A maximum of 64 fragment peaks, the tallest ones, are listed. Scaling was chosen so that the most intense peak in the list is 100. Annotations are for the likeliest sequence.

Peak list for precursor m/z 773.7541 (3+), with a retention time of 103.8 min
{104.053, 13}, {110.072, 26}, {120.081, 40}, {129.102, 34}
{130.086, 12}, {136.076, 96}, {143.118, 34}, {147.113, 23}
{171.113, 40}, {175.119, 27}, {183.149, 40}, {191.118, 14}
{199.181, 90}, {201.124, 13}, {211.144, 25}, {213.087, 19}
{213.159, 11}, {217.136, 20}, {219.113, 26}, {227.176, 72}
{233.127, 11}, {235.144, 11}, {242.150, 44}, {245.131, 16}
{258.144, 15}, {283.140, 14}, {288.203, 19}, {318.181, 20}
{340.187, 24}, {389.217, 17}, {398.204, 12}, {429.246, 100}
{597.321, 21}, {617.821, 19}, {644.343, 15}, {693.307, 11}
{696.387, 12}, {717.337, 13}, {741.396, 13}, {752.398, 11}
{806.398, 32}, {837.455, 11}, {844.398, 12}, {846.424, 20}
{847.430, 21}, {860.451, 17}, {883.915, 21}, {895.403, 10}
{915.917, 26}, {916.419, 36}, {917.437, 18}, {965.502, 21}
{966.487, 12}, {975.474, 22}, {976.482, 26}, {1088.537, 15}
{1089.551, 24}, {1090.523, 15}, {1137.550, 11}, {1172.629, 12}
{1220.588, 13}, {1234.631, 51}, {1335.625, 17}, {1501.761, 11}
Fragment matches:
147.113 y_1
429.246 y_4
837.455 y_8
1234.631 y_11
617.821 y_11(2+)
752.398 y_14(2+)
860.451 y_16(2+)
965.502 y_18(2+)
227.176 b_2
129.102 y_1-H2O
130.086 y_1-NH3
258.144 y_2-NH3
199.181 a_2
283.140 PGQ internal
340.187 PLE internal
597.321 PLESGL internal
693.307 PHYTGH internal
110.072 H immonium
136.076 Y immonium
ID: LIYPLESGLVPHYTGHIPGQK
Reliability: 0.90
Formula: C109H167N27O29
Theoretical neutral mass: 2318.2423 Da
Share of listed intensity explained: 43%
Bonds covered: 8 of 20
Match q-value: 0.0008
Neutral mass: 2318.240 Da
Stretches of unproven order: P4-L5, E6-S7, G8-V10, P11-Y13, T14-I17, P18-Q20

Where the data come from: Derived from Dreissena rostriformis bugensis. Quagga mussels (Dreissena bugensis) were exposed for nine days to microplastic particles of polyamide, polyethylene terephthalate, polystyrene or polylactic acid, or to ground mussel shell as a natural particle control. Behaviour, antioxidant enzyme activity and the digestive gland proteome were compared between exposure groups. Experimental condition: material: digestive gland. Peptides were generated by digestion with trypsin. Data were collected on Q Exactive HF-X.